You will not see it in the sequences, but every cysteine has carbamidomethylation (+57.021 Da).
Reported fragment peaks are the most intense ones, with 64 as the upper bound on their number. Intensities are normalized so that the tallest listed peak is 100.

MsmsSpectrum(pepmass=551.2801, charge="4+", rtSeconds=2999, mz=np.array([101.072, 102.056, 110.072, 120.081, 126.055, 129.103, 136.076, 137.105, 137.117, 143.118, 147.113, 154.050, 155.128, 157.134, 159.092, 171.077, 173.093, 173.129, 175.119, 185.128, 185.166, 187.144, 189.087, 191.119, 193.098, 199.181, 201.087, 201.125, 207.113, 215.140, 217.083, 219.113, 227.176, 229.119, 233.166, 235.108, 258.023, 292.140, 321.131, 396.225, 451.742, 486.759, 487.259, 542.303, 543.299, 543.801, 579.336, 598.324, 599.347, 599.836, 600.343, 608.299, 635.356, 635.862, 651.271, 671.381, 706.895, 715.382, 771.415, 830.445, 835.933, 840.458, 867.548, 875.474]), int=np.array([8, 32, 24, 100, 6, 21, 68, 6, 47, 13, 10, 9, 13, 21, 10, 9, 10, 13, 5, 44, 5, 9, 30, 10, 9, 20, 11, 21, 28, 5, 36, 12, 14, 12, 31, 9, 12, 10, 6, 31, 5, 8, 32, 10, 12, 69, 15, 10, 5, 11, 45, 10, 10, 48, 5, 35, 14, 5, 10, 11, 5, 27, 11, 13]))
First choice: SESEVEEAAAIIAQR(+10)PDNPR(+10)
Estimated confidence: very high, 99%
Alternative assignments: none
Chemical formula: C78[13C]12H148N20[15N]8O35; Matched intensity: 37%; Bond coverage: 13 of 19; Protein: Drebrin (DBN1, Q16643); Residues whose order the peaks leave open: S1-E2, S3-V5, Q14-R15, P16-D17, N18-P19
Annotated peaks:
543.80: y9++
635.86: y11++
600.34: y10++
185.13: y1
217.08: b2
671.38: y12++
102.06: imm. E
487.26: y8++
396.23: y3
189.09: a2
706.90: y13++
608.30: y5
771.42: y14++
101.07: imm. Q
451.74: y7++
835.93: y15++

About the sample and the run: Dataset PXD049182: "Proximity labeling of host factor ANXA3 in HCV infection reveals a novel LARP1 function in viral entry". Sample details: organism: Homo sapiens; hepatitis C virus; strain: Huh7.5; material: cell lysate streptavidin pull-down; extract: biotinylated proteins, streptavidin enrichment, in-gel trypsin digest. Digestion of the proteins employed trypsin. How were the spectra acquired? On Q Exactive, using HCD.